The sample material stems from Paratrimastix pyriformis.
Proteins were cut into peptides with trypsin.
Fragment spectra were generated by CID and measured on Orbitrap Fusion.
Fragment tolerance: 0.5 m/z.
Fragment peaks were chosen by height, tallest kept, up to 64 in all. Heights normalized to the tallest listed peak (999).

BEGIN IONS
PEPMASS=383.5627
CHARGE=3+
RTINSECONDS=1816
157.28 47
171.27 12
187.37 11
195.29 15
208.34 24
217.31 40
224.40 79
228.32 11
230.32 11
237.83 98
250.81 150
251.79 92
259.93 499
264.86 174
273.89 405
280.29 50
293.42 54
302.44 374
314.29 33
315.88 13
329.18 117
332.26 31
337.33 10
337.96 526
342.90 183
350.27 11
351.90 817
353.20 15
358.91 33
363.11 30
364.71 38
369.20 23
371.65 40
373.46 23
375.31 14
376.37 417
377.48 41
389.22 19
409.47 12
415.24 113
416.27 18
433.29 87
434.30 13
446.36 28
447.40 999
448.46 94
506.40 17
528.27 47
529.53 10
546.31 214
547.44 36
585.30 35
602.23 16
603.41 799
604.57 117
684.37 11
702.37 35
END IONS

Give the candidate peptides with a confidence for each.
- HGHTIGVAK[TMT6plex]	near certain

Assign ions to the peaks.
b4 2+	217.31
y2 2+	224.40
b5-H2O 2+	264.86
b5 2+	273.89
y4 2+ or b6 2+	302.44
b3-H2O	314.29
b3	332.26
y8 3+	337.96
b7-H2O 2+	342.90
b7 2+	351.90
y5 2+	358.91
y1	376.37
y1 isotope	377.48
b4-H2O	415.24
b4-H2O isotope	416.27
b4	433.29
b4 isotope	434.30
y2	447.40
y2 isotope	448.46
b5	546.31
b5 isotope	547.44
b6 or y4	603.41
b7	702.37

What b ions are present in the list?
b3, b4, b5 and b7.

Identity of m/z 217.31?
The peak at m/z 217.31 is the ion b4 2+, which here means the first 4 residues (HGHT), charge 2+.

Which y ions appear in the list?
y1, y2, y5 and y8.